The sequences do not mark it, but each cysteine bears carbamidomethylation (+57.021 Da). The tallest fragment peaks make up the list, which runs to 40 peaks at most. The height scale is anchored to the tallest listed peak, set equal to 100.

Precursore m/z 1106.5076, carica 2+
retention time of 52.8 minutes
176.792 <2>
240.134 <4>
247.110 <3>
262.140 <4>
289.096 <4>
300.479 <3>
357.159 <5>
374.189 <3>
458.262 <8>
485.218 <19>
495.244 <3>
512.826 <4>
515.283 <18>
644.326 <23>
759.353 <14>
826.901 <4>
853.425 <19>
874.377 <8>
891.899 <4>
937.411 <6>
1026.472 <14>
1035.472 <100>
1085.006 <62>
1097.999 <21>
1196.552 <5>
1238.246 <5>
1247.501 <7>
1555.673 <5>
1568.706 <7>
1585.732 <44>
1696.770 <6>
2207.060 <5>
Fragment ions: 240.134 = b2+; 262.140 = y2+; 289.096 = internal CQ; 357.159 = internal PVC; 458.262 = y4+; 485.218 = internal PVCQ; 515.283 = y5+; 644.326 = y6+; 759.353 = y7+; 874.377 = y8+; 937.411 = y16++; 1026.472 = y18-H2O++; 1035.472 = y18++; 1097.999 = parent-NH3++; 1247.501 = y11+; 1585.732 = y14+; 1696.770 = y15-NH3+
Ranking:
  [+43.0058]-VPVCQPLKEEDDDEGPVDK - 0.99
Elemental formula: C92H146N24O37S
Theoretical neutral mass: 2211.0001 Da
Share of listed intensity explained: 69%
Bonds covered: 11 of 18

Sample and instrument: The sample is from Homo sapiens. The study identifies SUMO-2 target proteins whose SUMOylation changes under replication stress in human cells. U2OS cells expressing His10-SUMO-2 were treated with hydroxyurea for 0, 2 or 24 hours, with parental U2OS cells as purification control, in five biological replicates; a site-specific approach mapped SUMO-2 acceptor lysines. The sample: strain: U2OS; treatment: hydroxyurea; time: 24 h; extract: His10-SUMO-2 conjugate purification (denaturing). Peptides were generated by digestion with trypsin. Fragmentation by HCD.